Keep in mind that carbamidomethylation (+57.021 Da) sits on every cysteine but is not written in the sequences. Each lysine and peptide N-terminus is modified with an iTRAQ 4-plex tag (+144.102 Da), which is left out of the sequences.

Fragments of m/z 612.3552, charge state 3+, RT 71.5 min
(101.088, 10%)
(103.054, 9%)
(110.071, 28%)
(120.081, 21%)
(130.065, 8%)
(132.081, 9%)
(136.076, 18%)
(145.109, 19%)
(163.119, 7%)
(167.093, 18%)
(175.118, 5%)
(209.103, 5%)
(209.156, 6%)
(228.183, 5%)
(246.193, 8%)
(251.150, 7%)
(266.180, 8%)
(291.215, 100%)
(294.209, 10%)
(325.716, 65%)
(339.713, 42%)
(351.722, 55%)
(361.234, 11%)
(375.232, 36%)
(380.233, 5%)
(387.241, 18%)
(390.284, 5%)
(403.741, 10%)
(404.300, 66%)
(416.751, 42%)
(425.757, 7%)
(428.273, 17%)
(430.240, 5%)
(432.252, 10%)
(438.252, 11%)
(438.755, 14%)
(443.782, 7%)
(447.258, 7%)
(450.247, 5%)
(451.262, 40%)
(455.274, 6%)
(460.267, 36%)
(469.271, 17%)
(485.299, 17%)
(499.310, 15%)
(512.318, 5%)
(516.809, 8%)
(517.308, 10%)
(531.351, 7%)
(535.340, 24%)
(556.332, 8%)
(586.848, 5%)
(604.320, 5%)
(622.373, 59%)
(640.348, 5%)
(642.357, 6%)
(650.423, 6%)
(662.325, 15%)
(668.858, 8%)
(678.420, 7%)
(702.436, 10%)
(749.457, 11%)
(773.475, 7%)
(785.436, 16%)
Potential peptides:
1. KNFATSLYSMIK, 0.99
Mass error: +2.7 ppm; Intensity explained: 51%; Backbone bonds with an ion: 11 of 11; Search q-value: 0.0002; Protein match: Annexin A5 (ANXA5, P08758); Position in protein: 290-301; Taxon: Homo sapiens; Residues the ladder does not order: none
Peaks accounted for:
* 291.215 = y1
* 404.300 = y2
* 535.340 = y3
* 622.373 = y4
* 785.436 = y5
* 209.156 = b1^2+
* 531.351 = b2
* 266.180 = b2^2+
* 678.420 = b3
* 339.713 = b3^2+
* 749.457 = b4
* 375.232 = b4^2+
* 425.757 = b5^2+
* 469.271 = b6^2+
* 416.751 = b5-H2O^2+
* 460.267 = b6-H2O^2+
* 516.809 = b7-H2O^2+
* 650.423 = a3
* 120.081 = Imm-F
* 136.076 = Imm-Y
* 145.109 = intact tag

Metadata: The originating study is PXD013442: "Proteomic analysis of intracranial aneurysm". Organism(s): Homo sapiens. Pooled tissue disrupted in liquid nitrogen, lysed in 0.5% SDS/100 mM TEAB, BCA assay; serum pooled and depleted with MARS-14 column; iTRAQ labelling; LC-MS/MS on LTQ Orbitrap. Sample conditions: material: brain vessel tissue; groups in itraq mix: control and three intracranial aneurysm subgroups (pooled). Proteolysis: trypsin. The fragmentation method was HCD, and the measurements were made on LTQ Orbitrap.